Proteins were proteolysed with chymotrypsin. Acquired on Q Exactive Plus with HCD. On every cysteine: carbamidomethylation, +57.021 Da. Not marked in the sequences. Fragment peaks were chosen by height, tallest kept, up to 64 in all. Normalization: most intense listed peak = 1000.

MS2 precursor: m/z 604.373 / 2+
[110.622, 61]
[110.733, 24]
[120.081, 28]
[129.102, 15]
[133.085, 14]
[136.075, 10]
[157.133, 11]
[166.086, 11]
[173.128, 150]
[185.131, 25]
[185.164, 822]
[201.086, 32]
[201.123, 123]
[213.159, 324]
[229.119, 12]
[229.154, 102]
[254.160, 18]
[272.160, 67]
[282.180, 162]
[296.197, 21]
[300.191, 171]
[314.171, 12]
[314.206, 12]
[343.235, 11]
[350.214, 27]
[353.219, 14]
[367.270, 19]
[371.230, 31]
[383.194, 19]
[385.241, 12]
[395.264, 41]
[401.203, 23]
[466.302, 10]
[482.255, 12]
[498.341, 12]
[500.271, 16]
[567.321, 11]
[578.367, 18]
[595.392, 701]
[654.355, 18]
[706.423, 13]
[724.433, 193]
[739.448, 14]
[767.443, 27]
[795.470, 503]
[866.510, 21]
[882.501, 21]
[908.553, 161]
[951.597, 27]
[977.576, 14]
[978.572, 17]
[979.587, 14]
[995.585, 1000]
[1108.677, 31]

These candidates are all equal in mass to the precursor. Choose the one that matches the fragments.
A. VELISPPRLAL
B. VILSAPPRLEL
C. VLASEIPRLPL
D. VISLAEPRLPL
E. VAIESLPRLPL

Option D, VISLAEPRLPL. b and y ions matched: 2 for A, 6 for B, 10 for C, 12 for D and 7 for E.

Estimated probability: 99%
Interpreted peaks: 173.128 internal IS-CO; 185.164 a2; 201.086 internal AE; 201.123 internal IS; 213.159 b2; 229.154 y2; 254.160 internal PR; 272.160 internal SLA; 282.180 b3-H2O; 296.197 internal ISL-H2O; 300.191 b3; 314.171 internal LAE; 314.206 internal ISL; 385.241 internal ISLA; 395.264 b4-H2O; 401.203 internal SLAE; 466.302 b5-H2O; 498.341 y4; 578.367 y5-NH3; 595.392 y5; 706.423 y6-H2O; 724.433 y6; 795.470 y7; 866.510 b8; 908.553 y8; 951.597 a9; 977.576 y9-H2O; 978.572 y9-H2O+i; 979.587 b9; 995.585 y9; 1108.677 y10